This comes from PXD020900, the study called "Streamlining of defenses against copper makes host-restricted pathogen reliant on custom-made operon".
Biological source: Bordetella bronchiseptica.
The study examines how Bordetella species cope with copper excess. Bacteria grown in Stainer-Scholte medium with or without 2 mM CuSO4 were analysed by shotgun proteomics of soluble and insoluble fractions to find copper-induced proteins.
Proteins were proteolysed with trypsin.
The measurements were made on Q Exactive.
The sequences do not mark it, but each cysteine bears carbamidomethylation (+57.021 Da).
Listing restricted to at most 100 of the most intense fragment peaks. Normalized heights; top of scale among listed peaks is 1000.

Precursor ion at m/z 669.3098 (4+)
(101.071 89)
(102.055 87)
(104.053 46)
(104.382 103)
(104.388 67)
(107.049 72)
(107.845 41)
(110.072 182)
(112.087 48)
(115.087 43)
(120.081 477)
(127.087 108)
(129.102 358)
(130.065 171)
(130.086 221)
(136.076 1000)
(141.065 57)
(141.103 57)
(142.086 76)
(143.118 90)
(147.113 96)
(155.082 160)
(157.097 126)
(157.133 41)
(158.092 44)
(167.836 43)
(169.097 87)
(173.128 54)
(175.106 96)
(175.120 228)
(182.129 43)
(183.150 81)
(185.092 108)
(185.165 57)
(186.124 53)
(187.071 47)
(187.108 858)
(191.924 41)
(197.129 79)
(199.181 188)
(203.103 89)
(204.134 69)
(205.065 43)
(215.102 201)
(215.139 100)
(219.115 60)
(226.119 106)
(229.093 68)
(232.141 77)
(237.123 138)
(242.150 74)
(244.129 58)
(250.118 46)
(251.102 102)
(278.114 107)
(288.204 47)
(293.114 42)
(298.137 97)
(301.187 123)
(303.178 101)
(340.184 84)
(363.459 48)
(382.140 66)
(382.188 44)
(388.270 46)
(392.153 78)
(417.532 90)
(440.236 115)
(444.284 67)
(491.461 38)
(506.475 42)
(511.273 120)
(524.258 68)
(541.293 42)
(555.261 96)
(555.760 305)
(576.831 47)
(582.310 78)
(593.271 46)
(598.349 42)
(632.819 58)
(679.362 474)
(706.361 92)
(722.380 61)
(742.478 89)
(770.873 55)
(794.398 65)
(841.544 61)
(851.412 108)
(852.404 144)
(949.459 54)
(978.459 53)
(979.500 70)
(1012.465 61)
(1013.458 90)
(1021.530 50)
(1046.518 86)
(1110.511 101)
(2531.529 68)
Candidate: DVTTYNNYYEFGLDKGDPAAHAGR
Posterior probability: 99%
Theoretical neutral mass: 2673.2096 Da
Intensity explained: 52%
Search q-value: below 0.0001
Source protein: Protein-methionine-sulfoxide reductase catalytic subunit MsrP (msrP, A0ABR4RJJ8)
Neutral mass: 2673.210 Da
Order not fixed by the main ion series: D1-V2, T3-Y8, G12-D14
Assignments:
imm(E)	102.055
imm(H)	110.072
imm(R-NH3)	112.087
imm(F)	120.081
imm(Y)	136.076
int(PA-CO)	141.103
y1-NH3	158.092
int(PA)	169.097
int(TT-CO)	175.106
y1	175.120
int(TT-H2O)	185.092
int(KG)	186.124
a2	187.108
int(TT)	203.103
b2	215.102
int(NN)	229.093
y2	232.141
int(DK)	244.129
int(YN-CO)	250.118
int(YN)	278.114
int(YE)	293.114
b3-H2O	298.137
y3	303.178
y7++	340.184
int(YNN)	392.153
y4	440.236
y5	511.273
y6	582.310
y13++	632.819
y7	679.362
y14++	706.361
y15++	770.873
y8	794.398
y9	851.412
y16++	852.404
y10	979.500